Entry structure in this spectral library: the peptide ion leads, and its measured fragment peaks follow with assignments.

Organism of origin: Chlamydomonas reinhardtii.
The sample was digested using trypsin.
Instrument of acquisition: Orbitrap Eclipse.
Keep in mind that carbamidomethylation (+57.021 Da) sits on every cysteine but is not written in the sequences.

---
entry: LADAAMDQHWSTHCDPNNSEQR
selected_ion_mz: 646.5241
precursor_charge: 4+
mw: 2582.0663
mz: [157.133,159.076,167.012,176.631,181.517,185.128,185.818,187.071,213.108,239.016,241.854,243.094,256.744,258.108,259.716,263.138,296.463,300.156,303.177,314.592,329.146,383.880,389.550,422.699,590.246,591.980,633.295,642.270,642.520,649.737,671.276,679.603,714.622,720.776,722.796,738.302,761.978,762.314,778.291,778.789,782.797,794.649,800.322,813.807,815.837,818.329,824.001,827.364,844.390,949.394,959.419,1005.906,1058.518,1071.426,1106.945,1119.450,1140.851,1249.599,1298.471,1441.374,1541.841,1700.121,1702.396,1931.516]
ab: [344,50,36,40,542,330,37,76,35,39,50,35,40,145,36,42,44,149,77,41,62,40,53,75,49,43,67,116,67,55,86,46,142,106,83,221,122,194,74,108,45,70,999,78,86,85,381,56,590,61,92,90,48,78,91,65,46,47,46,45,54,47,45,46]
annotation: ["a2","int AD-CO",null,null,null,"b2",null,"int AD",null,null,null,null,null,"int EQ",null,null,null,"b3","y2",null,"int ADAA",null,null,"y7²⁺",null,null,"y5","prec-NH3⁴⁺","prec-NH3⁴⁺+i",null,null,null,"y17³⁺",null,"y12²⁺","y18³⁺","y19³⁺","y19³⁺+i",null,null,null,null,"y20³⁺",null,"y13²⁺",null,"y21³⁺","y7-NH3","y7",null,"y8","y16²⁺",null,"y17²⁺","y18²⁺","y9",null,null,null,null,null,null,null,null]
Confidence: 0.99

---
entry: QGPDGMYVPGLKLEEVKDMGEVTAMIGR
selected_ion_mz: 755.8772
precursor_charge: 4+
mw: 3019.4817
mz: [168.077,181.510,181.515,186.087,213.087,232.140,235.144,266.114,270.108,345.224,381.141,396.260,438.162,475.194,476.265,547.302,569.202,648.350,654.327,692.718,703.862,704.361,705.606,709.607,709.857,710.109,713.864,725.049,730.392,731.282,732.265,741.067,741.211,741.784,745.867,747.369,747.417,747.623,751.375,751.625,751.876,752.067,758.073,764.403,785.715,812.427,813.323,813.922,830.349,831.336,856.440,866.498,875.114,889.445,913.456,933.481,945.808,946.475,965.482,1039.541,1064.519,1087.070,1129.028,1179.549]
ab: [37,431,40,39,38,36,59,57,91,44,54,37,308,48,102,179,143,283,40,37,38,39,38,101,80,123,48,447,34,46,41,36,42,57,39,51,96,38,546,862,999,33,76,55,37,186,35,36,83,52,78,58,96,74,34,144,65,140,55,39,38,271,33,96]
annotation: ["b2-H2O",null,null,"b2","int PD","y2",null,"b3-NH3","int GPD","y3","b4-NH3","int PGLK","b5-NH3",null,"y4","y5","b6-NH3","y6","y12²⁺",null,"y13²⁺","y13²⁺+i",null,"y26⁴⁺","y26⁴⁺+i","y26⁴⁺+2i",null,"y20³⁺","y7-NH3","b7-H2O","b7-NH3",null,null,null,null,null,"y7",null,"prec-H2O⁴⁺","prec-NH3⁴⁺","prec-NH3⁴⁺+i",null,"y21³⁺",null,null,"y22³⁺",null,null,"b8-H2O","b8-NH3",null,null,"y24³⁺","y16²⁺","y25³⁺","y9","y26³⁺",null,null,null,"y10","y20²⁺","b21-NH3²⁺","y11"]
Confidence: 0.99

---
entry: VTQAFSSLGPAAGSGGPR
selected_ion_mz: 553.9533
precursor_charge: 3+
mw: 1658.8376
mz: [152.195,155.082,161.321,162.225,169.097,170.727,173.129,180.861,181.515,181.520,196.239,200.103,201.123,212.805,219.113,223.282,226.119,255.145,311.171,324.145,329.182,358.208,376.195,384.560,385.201,386.215,390.972,400.219,413.712,418.196,426.235,452.100,455.708,463.231,473.247,486.268,513.267,519.292,530.268,542.593,545.271,547.286,576.315,600.311,601.306,630.336,645.335,672.343,685.333,686.315,691.339,703.341,714.357,732.368,747.345,750.378,769.395,826.417,891.458,904.148,939.500,997.189,1477.106,1767.427]
ab: [47,119,49,51,93,49,70,53,628,93,53,52,172,61,60,47,106,74,115,62,58,62,67,53,710,179,56,114,197,56,65,63,80,159,238,120,74,65,999,57,61,127,71,177,836,68,76,441,86,70,64,98,75,144,252,101,487,391,154,65,70,76,63,69]
annotation: [null,"int GP",null,null,"int PA",null,"a2",null,null,null,null,"int QA","b2",null,"int AF",null,"int GPA","y2-NH3","b3-H2O",null,"b3",null,"y9-H2O²⁺",null,"y9²⁺","y4",null,"b4","y10²⁺",null,null,null,null,null,"y5",null,null,"a5","y6",null,null,"b5",null,null,"y7",null,null,"y8",null,null,null,"b7-H2O",null,null,null,null,"y9","y10","b9",null,"y11",null,null,null]
Confidence: 0.99